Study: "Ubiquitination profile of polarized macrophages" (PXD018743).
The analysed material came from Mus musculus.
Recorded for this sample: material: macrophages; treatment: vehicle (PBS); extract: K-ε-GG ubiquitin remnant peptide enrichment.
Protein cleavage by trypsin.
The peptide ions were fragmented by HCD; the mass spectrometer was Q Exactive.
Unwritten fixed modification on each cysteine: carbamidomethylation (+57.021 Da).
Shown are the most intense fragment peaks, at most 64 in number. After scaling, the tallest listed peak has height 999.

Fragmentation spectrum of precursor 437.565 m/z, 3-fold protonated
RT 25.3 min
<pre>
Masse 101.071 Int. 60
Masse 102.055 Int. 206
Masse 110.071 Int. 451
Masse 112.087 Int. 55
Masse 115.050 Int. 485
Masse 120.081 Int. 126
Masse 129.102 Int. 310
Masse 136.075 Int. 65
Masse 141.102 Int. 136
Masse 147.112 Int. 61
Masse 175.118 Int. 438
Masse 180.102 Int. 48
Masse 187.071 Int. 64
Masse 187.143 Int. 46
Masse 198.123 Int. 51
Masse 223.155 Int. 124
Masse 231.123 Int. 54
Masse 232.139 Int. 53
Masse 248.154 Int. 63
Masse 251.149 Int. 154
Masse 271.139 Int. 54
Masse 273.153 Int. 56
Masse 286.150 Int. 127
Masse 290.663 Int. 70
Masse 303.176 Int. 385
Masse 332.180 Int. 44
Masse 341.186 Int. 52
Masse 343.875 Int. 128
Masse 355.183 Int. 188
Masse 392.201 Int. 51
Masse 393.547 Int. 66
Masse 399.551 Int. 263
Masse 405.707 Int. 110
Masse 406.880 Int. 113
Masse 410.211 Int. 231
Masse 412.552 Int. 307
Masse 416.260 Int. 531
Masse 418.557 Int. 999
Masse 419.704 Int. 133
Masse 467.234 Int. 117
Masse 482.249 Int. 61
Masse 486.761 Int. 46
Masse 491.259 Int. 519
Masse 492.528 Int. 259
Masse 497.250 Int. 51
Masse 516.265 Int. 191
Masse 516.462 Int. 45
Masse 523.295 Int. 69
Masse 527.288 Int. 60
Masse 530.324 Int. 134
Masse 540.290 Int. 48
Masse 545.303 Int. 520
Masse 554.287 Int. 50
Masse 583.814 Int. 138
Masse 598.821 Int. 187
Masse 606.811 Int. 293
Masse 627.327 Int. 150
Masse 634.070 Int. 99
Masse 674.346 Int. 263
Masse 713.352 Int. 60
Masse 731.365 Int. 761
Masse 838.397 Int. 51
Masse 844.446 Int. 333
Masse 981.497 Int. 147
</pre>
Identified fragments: y1 +R 175.118 | y2 +Q 303.176 | y3 +L 416.260 | y4 +E 545.303 | y4++ 273.153 | y5 +E 674.346 | y6 +G 731.365 | y7 +L 844.446 | y8++ +H 491.259 | b3 +SK(gg)H 467.234 | b4++ +L 290.663 | y2-NH3 286.150 | y4-H2O 527.288 | y6-H2O 713.352 | y8-H2O++ 482.249 | internal GE 187.071 | internal HL-CO 223.155 | internal HL 251.149 | imm(Q) 101.071 | imm(E) 102.055 | imm(H) 110.071 | imm(R-NH3) 112.087
Call: SK(gg)HLGEELQR
Certainty: very high, 99%
Modifications: a diglycine remnant of ubiquitin on K2
Elemental formula: C54H91N19O19
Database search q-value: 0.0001
From protein: ATP-binding cassette sub-family C member 4 (Abcc4, E9Q236)
Protein positions: 53-62
Organism: Mus musculus
Measured neutral mass: 1309.673 Da
Residues the ladder does not order: S1-K2